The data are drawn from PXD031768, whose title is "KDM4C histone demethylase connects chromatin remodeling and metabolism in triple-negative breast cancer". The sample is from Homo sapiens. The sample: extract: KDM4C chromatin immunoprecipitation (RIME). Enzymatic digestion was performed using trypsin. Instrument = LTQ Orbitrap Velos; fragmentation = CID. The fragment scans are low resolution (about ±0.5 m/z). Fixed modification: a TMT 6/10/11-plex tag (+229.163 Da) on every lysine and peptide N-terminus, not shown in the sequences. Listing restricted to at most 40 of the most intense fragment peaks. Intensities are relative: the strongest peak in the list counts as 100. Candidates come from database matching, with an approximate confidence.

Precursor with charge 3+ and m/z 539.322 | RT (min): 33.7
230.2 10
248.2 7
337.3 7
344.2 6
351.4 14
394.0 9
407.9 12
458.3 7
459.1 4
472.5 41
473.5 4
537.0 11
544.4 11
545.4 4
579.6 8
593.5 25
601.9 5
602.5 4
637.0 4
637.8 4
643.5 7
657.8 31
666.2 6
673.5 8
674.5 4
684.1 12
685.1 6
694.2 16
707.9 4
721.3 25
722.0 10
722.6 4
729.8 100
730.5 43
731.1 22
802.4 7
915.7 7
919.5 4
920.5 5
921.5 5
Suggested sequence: NKIEELQQR
How sure: confident, 99%
PTMs: only the fixed ones
Calculated monoisotopic mass: 1614.9459 Da
Explained intensity: 41%
From protein: GRIP1-associated protein 1 (GRIPAP1, Q4V328)
Taxon: Homo sapiens
Observed mass: 1614.944 Da
Peak labels:
b4^2	472.5
b7^2	657.8
b8^2	721.3
b6^2	593.5
b2^2	351.4
b3^2	407.9
y4	544.4
b5^2	537.0
y5 or a2	673.5
y6	802.4
y7^2	458.3
y5^2	337.3
b1	344.2
y8^2	637.0
y4 iso1	545.4